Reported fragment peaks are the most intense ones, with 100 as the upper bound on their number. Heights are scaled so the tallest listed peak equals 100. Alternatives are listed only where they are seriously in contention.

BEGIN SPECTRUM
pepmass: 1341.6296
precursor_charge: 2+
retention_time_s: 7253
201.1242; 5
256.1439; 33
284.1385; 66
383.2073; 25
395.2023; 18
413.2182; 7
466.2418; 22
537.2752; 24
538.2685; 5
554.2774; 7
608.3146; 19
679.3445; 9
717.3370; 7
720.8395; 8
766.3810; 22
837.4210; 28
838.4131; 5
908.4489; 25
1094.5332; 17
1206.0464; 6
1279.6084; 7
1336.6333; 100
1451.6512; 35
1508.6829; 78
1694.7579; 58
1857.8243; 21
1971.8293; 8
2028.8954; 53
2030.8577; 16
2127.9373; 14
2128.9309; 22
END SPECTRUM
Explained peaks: 395.2023 -> y3; 466.2418 -> y4; 537.2752 -> y5; 608.3146 -> y6; 679.3445 -> y7; 766.3810 -> y8; 837.4210 -> y9; 908.4489 -> y10; 1094.5332 -> y11; 1279.6084 -> y13; 1336.6333 -> y14; 1451.6512 -> y15; 1508.6829 -> y16; 1694.7579 -> y17; 1857.8243 -> y18; 2028.8954 -> y20; 2127.9373 -> y21; 1206.0464 -> y23^2+; 201.1242 -> b2; 717.3370 -> y15-18^2+; 2128.9309 -> b21-17; 256.1439 -> internal-PW-28; 284.1385 -> internal-PW; 383.2073 -> internal-PWV
Match: SLAPWVGNYWGN[Deamidated]GGQWAASAAAAGYR
Reliability: secure, 99%
Other possibilities: none close
Bond coverage: 19 of 25; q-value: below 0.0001; Order not shown by the fragments: S1-L2, P4-W5, G7-N8, G14-Q15, G24-R26

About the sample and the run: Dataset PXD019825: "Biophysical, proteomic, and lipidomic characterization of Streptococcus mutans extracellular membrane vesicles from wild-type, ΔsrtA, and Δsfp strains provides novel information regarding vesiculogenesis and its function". The origin of the sample is Streptococcus mutans serotype C. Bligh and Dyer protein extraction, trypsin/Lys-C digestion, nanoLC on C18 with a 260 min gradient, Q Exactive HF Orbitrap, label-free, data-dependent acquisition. Experimental condition: material: cytoplasmic membrane; medium: Terleckyj defined medium; genotype: srtA deletion. Digestion protease: trypsin. The instrument used was Q Exactive HF.